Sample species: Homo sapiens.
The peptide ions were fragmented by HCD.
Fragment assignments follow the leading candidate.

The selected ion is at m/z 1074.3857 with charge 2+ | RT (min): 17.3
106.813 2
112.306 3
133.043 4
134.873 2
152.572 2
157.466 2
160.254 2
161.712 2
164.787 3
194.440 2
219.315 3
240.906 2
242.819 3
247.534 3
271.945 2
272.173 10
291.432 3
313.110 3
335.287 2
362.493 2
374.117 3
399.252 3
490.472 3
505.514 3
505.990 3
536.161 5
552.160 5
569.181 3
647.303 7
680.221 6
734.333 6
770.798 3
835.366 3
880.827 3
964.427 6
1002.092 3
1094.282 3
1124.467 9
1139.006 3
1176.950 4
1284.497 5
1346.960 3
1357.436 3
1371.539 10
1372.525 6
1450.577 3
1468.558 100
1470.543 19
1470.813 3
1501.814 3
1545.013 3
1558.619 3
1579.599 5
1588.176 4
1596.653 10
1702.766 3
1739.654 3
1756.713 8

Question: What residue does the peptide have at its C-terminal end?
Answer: Arginine, symbol R.

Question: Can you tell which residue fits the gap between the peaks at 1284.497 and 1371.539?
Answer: The distance between the peaks is 87.042, which fits the residue mass of serine (S), 87.032.

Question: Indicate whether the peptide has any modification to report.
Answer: Yes, as follows: carbamidomethylation on C4, carbamidomethylation on C5, carbamidomethylation on C9, carbamidomethylation on C10 and carbamidomethylation on C15.

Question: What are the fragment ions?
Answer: 1468.558: y12, 272.173: y2, 1371.539: y11, 1596.653: y13, 1124.467: y9, 647.303: y5, 734.333: y6, 680.221: b6, 964.427: y8, 1284.497: y10, 1579.599: y13-NH3, 552.160: b5, 536.161: int(SC(cam)C(cam)Q), 133.043: imm. C(cam), 374.117: b4-H2O, 1739.654: y14-NH3, 1450.577: y12-H2O, 835.366: y7

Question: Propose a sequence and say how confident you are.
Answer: GSSC(cam)C(cam)QPSC(cam)C(cam)ETSSC(cam)QPR - 99%